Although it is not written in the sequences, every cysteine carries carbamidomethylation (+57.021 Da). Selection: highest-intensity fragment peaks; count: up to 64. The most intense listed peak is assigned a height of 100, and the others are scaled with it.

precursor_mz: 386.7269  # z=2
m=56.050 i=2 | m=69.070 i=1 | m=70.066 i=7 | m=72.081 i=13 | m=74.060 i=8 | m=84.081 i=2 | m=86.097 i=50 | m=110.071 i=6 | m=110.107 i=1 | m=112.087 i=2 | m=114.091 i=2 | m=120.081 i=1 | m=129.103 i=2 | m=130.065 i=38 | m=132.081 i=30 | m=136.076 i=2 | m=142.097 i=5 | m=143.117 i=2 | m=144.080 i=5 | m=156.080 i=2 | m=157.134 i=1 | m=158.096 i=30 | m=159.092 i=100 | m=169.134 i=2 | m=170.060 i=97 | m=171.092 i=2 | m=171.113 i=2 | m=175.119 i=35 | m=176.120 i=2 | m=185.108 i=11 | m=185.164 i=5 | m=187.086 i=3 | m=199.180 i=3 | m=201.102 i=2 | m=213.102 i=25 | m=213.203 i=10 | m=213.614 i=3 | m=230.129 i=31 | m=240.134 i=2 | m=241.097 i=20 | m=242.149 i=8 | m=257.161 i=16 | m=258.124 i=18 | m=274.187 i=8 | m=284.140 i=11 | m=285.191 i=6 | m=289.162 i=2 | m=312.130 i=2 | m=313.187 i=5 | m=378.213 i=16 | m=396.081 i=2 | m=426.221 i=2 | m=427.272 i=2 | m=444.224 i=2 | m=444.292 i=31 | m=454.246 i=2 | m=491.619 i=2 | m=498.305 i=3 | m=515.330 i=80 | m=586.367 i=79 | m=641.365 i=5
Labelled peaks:
- Imm-V, 72.081
- Imm-L/I, 86.097
- Imm-R-17, 112.087
- GI-28 internal, 143.117
- Imm-W, 159.092
- GI internal, 171.113
- y1, 175.119
- y1 iso1, 176.120
- a2, 230.129
- AGI internal, 242.149
- y2-17, 257.161
- b2, 258.124
- y2, 274.187
- AAGI internal, 313.187
- p-17^2, 378.213
- y4, 444.292
- y5-17, 498.305
- y5, 515.330
- y6, 586.367
Rank 1: WAAGIVR
Confidence: fairly confident
Alternatives: none found
PTMs: none | Elemental formula: C36H57N11O8 | Calculated mass: 771.4392 Da | Precursor mass error: +0.1 ppm | Cleavages seen: 5 of 6 | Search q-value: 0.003 | Species: Dreissena polymorpha | Residues the ladder does not order: G4-I5

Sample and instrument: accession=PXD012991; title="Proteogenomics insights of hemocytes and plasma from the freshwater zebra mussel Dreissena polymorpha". Biological source: Dreissena polymorpha. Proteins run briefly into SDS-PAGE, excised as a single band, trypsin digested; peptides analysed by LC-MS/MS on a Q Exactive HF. The protein sample was treated with trypsin for digestion.